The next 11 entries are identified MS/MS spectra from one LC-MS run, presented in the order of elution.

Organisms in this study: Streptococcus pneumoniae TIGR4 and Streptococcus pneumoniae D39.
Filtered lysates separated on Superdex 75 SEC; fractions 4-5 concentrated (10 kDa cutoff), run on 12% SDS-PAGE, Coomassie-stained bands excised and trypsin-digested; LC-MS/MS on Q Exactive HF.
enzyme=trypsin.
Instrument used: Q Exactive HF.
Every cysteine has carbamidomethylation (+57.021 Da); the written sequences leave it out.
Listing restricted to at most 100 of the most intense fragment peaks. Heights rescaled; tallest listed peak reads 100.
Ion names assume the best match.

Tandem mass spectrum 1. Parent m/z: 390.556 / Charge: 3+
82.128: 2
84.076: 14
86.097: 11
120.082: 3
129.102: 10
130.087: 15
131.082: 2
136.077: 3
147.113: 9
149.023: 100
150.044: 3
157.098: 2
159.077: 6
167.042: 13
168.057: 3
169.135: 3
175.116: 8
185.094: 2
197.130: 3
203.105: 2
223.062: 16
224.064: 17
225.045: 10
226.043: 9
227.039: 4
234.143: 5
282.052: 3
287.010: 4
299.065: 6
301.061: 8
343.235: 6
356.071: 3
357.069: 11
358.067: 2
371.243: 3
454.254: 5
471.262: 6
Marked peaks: y1 +K (147.113); y3 +PV (343.235); b4 (471.262); y1-H2O (129.102); y1-NH3 (130.087); imm(L/I) (86.097)
Putative peptide: KINDLNEPVK, probability 0.90
Chemical formula: C51H88N14O17 | Intensity explained: 17% | Protein match: RNA-binding protein KhpB (kphB, A0A0H2ZPS7) | Observed mass: 1168.646 Da

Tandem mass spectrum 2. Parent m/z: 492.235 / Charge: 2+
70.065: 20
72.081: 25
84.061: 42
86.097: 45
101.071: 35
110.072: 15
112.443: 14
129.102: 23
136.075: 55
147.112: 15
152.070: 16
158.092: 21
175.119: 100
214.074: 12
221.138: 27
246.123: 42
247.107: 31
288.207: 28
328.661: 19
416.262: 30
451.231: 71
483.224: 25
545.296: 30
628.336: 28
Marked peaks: y1 +R (175.119); y2 +I (288.207); y3 +Q (416.262); y4 +E (545.296); y1-NH3 (158.092); a1 (101.071); prec-H2O++ (483.224); imm(L/I) (86.097); imm(Y) (136.075)
Putative peptide: QYM[Oxidation]EQIR, probability 0.99
Chemical formula: C41H66N12O14S | Intensity explained: 48% | Protein match: Phospho-2-dehydro-3-deoxyheptonate aldolase (SPD_1510, A0A0H2ZNQ6) | Observed mass: 982.455 Da

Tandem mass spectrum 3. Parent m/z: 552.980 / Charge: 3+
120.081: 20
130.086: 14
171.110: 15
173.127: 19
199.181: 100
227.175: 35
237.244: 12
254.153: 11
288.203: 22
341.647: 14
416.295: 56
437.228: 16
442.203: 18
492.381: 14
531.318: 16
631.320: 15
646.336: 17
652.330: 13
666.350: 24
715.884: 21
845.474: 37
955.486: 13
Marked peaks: y3 +LRK (416.295); y4 +D (531.318); y7 +AKD (845.474); y12++ (666.350); y13++ +V (715.884); b2 +II (227.175); y1-NH3 (130.086); a2 (199.181); internal VA (171.110)
Putative peptide: IIVASDNVAKDDLRK, probability 0.90
Chemical formula: C71H125N21O24 | Intensity explained: 61% | Protein match: PTS system mannose-specific EIIAB component (manL, A0A0H2ZLY8) | Observed mass: 1655.918 Da

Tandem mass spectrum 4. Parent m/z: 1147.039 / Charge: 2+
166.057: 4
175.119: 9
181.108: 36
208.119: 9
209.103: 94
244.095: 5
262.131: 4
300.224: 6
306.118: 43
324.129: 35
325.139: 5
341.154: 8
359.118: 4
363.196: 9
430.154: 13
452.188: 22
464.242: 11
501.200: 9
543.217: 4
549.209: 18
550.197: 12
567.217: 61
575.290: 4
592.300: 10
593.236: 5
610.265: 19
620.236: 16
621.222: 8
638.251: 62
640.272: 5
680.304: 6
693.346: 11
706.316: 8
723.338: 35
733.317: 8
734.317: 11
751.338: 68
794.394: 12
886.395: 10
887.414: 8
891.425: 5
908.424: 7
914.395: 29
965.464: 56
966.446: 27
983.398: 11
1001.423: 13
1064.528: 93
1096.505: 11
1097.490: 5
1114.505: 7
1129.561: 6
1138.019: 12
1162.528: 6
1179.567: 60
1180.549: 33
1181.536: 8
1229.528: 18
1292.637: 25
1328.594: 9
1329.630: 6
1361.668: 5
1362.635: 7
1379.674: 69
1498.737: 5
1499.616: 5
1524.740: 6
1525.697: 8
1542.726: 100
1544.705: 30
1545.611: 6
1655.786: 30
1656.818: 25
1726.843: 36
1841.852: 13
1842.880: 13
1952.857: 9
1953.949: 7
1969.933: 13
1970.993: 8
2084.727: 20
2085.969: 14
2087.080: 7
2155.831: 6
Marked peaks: y1 +R (175.119); y3 +ST (363.196); y4 +T (464.242); y5 +Q (592.300); y6 +T (693.346); y7 +T (794.394); y8 +N (908.424); y9 +G (965.464); y10 +V (1064.528); y11 +D (1179.567); y12 +I (1292.637); y13 +S (1379.674); y14 +Y (1542.726); y15 +I (1655.786); y16 +A (1726.843); y17 +D (1841.852); y18 +Q (1969.933); b2 +HA (209.103); b3 +D (324.129); b4 +Q (452.188); b5 +D (567.217); b6 +A (638.251); b7 +I (751.338); b8 +Y (914.395); b9 +S (1001.423); b10 +I (1114.505); b11 +D (1229.528); b12 +V (1328.594); y8-NH3 (891.425); y11-NH3 (1162.528); y13-H2O (1361.668); y13-NH3 (1362.635); y14-H2O (1524.740); y14-NH3 (1525.697); b3-H2O (306.118); b5-H2O (549.209); b5-NH3 (550.197); b6-H2O (620.236); b6-NH3 (621.222); b7-H2O (733.317); b7-NH3 (734.317); b9-H2O (983.398); b10-H2O (1096.505); b10-NH3 (1097.490); a2 (181.108); a7 (723.338); a8 (886.395); prec-H2O++ (1138.019); internal DQD (359.118); internal ADQD (430.154)
Putative peptide: HADQDAIYSIDVGNTTQTSTR, probability 0.99
Chemical formula: C94H149N29O38 | Intensity explained: 79% | Protein match: Pyruvate oxidase (spxB, Q54970) | Observed mass: 2292.063 Da

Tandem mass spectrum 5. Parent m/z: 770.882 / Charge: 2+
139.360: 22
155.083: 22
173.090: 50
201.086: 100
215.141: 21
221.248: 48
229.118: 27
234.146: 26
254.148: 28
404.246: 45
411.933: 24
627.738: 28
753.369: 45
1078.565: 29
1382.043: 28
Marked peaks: y2 +SK (234.146); y4 +GI (404.246); y7 +YGE (753.369); b2 +EA (201.086); a2 (173.090); internal VE (229.118)
Putative peptide: EAVVEIM[Oxidation]YGEGISK, probability 0.90
Chemical formula: C67H109N15O24S | Intensity explained: 54% | Protein match: Protein RecA (recA, Q04IM6) | Observed mass: 1539.749 Da

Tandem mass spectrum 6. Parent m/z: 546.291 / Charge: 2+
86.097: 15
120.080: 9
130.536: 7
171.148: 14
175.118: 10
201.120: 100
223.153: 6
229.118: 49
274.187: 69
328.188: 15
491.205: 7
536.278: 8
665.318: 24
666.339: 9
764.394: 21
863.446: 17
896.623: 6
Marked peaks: y1 +R (175.118); y2 +V (274.187); y4 +FD (536.278); y5 +E (665.318); y6 +V (764.394); y7 +V (863.446); b2 +DI (229.118); b3 +V (328.188); a2 (201.120); imm(L/I) (86.097); imm(F) (120.080)
Putative peptide: DIVVEFDVR, probability 0.99
Chemical formula: C49H78N12O16 | Intensity explained: 87% | Protein match: Oligopeptide transport ATP-binding protein AmiE (amiE, P0A2U8) | Observed mass: 1090.567 Da

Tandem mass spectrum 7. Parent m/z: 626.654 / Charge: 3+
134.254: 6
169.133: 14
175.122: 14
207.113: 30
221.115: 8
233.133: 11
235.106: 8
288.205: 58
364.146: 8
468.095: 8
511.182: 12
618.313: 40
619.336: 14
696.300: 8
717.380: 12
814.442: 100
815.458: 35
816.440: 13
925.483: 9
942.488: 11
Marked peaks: y1 +R (175.122); y2 +L (288.205); y5 +SQD (618.313); y6 +V (717.380); y7 +P (814.442); y8 +Q (942.488); b2 +SF (235.106); b3 +E (364.146); b4 +M[Oxidation] (511.182); y8-NH3 (925.483); y11-NH3++ (619.336); a2 (207.113)
Putative peptide: SFEM[Oxidation]IALQQPVSQDLR, probability 0.99
Chemical formula: C81H132N22O27S | Intensity explained: 75% | Protein match: Phosphate-specific transport system accessory protein PhoU (SPD_1227, A0A0H2ZMB2) | Observed mass: 1876.940 Da

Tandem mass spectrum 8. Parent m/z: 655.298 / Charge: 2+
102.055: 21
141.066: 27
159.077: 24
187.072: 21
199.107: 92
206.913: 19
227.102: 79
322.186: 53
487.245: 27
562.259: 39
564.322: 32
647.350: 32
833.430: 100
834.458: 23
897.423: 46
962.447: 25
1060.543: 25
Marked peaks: y2 +FR (322.186); y4 +LE (564.322); y6 +WM[Oxidation] (897.423); y8++ +PE (562.259); b2 +GE (187.072); y5-CH4SO (647.350); y6-CH4SO (833.430); a2 (159.077); imm(E) (102.055)
Putative peptide: GEPEWM[Oxidation]LEFR, probability 0.90
Chemical formula: C59H84N14O18S | Intensity explained: 54% | Protein match: FeS assembly protein SufB (sufB, A0A0H2ZM29) | Observed mass: 1308.581 Da

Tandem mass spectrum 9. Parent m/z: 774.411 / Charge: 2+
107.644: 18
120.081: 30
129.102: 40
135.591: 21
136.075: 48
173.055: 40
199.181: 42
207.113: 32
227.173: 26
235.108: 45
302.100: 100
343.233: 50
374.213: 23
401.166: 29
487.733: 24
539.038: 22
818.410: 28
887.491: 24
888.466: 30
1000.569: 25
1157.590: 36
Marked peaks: y3 +PVK (343.233); y8 (887.491); y9 +I (1000.569); b2 +DG (173.055); b3 +E (302.100); b4 +V (401.166); y1-H2O (129.102); internal IL-CO (199.181); internal IL (227.173); imm(F) (120.081)
Putative peptide: DGEVFILDMGKPVK, probability 0.90
Chemical formula: C70H114N16O21S | Intensity explained: 55% | Protein match: Capsular polysaccharide biosynthesis protein (capD, A0A0H2ZRZ4) | Observed mass: 1546.807 Da

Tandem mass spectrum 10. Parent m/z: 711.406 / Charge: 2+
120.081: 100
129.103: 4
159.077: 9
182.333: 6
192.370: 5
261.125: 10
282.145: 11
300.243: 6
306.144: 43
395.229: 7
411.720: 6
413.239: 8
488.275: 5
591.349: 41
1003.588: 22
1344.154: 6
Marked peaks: y5 (591.349); y9 (1003.588); b2 +TG (159.077); b3 +F (306.144); y1-H2O (129.103); internal IPTT (413.239); imm(F) (120.081)
Putative peptide: TGFIPTTIPTVFK, probability 0.90
Chemical formula: C69H108N14O18 | Intensity explained: 78% | Protein match: peptidylprolyl isomerase (SPD_1367, A0A0H2ZLJ0) | Observed mass: 1420.797 Da

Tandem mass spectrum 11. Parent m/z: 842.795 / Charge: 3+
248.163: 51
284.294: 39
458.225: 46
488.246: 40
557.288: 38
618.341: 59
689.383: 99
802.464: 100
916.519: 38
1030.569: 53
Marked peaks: y2 +TK (248.163); y5 +IQE (618.341); y6 +A (689.383); y7 +I (802.464); y9 +DI (1030.569); b4 (458.225); b5 +V (557.288)
Putative peptide: LSQEVLQTLVAENADIIAIQETK, probability 0.90
Chemical formula: C110H188N28O39 | Intensity explained: 79% | Protein match: Exodeoxyribonuclease (exoA, P0A2X3) | Observed mass: 2525.363 Da